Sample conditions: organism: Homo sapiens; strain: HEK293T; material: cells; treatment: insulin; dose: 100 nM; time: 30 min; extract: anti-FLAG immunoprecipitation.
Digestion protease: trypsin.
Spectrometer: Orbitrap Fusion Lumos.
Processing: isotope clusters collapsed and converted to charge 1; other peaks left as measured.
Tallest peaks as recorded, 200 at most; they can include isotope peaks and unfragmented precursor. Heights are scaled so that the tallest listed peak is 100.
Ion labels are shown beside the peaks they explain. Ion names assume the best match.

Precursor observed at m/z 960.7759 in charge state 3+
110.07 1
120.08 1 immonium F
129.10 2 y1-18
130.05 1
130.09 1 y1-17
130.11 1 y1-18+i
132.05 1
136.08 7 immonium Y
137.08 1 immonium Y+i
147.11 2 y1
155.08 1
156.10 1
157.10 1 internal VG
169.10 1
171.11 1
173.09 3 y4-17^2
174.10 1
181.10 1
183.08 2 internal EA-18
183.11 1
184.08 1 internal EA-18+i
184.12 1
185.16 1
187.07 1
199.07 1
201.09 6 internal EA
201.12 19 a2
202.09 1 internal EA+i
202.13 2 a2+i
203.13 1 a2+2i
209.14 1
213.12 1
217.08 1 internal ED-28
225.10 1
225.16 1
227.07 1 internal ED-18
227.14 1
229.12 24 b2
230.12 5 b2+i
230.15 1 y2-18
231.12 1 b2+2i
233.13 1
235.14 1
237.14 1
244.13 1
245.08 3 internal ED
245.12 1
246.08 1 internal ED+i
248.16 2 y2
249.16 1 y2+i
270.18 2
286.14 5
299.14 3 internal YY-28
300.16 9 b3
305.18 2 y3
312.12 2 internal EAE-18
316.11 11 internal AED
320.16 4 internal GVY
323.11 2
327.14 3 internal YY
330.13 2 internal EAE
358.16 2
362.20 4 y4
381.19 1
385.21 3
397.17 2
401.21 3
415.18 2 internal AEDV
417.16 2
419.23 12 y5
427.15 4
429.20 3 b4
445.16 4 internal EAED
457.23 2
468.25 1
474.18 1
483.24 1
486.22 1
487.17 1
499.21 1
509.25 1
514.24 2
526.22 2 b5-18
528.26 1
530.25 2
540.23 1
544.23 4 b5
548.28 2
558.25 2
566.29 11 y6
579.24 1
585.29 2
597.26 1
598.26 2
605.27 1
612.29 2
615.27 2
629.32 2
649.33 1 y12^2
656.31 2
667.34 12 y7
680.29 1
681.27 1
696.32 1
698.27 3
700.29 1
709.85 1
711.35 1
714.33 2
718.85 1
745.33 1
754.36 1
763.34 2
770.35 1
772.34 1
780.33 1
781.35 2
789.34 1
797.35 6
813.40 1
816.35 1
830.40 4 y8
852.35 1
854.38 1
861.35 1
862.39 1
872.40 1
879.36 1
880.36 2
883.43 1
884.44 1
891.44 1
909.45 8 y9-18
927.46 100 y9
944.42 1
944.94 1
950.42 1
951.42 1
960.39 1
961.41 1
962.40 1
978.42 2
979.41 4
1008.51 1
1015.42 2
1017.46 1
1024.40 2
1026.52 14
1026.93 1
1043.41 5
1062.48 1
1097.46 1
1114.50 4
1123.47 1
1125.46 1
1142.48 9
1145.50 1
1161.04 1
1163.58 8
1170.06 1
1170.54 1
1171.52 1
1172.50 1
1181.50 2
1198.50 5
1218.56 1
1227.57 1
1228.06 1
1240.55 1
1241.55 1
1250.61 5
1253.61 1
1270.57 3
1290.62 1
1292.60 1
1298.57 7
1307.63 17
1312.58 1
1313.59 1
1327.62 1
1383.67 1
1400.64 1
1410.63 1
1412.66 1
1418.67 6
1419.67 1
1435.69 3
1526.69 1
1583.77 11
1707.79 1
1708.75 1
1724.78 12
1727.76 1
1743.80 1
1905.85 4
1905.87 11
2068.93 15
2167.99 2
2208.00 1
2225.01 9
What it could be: {"VEAEDVGVYYC(cam)ANLQELPYTFGGGTK": "very likely, 90%"}
Modified residues: carbamidomethylation on C11
Formula: C129H190N30O43S
Theoretical neutral mass: 2879.3324 Da
Error: -9.2 ppm
Matched intensity: 50%
Bond coverage: 14 of 25
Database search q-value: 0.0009
Precursor neutral mass: 2879.306 Da
Order not fixed by the main ion series: V1-E2, V6-L14, Q15-L17